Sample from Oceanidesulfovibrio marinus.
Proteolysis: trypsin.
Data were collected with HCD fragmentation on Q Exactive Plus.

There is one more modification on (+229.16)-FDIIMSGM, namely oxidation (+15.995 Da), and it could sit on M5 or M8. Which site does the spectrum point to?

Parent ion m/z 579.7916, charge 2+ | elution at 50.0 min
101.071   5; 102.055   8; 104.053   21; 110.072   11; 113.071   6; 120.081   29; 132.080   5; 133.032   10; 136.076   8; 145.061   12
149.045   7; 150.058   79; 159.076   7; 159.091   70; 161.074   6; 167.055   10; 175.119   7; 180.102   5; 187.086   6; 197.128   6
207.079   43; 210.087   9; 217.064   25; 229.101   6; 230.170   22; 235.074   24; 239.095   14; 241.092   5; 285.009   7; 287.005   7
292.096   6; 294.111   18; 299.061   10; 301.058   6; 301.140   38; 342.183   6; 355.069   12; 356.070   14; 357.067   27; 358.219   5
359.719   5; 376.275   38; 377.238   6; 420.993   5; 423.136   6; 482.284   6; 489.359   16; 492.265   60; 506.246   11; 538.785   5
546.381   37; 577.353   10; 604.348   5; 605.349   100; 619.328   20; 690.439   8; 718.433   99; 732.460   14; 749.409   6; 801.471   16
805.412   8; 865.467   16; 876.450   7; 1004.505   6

Placement on M5 fits y1 at 150.058, y2 at 207.079 and y3 at 294.111; placement on M8 does not. It sits on M5: (+229.16)-FDIIM(+15.99)SGM.

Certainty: confident
Annotation: 605.349 = b3, 718.433 = b4, 150.058 = y1, 492.265 = b2, 207.079 = y2, 120.081 = imm. F, 217.064 = int. M(+15.99)S-H2O, 235.074 = int. M(+15.99)S, 230.170 = whole tag, 104.053 = imm. M, 294.111 = y3, 801.471 = b5-CH4SO, 865.467 = b5, 145.061 = int. SG, 577.353 = a3, 690.439 = a4, 377.238 = b1, 292.096 = int. M(+15.99)SG, 423.136 = y4-H2O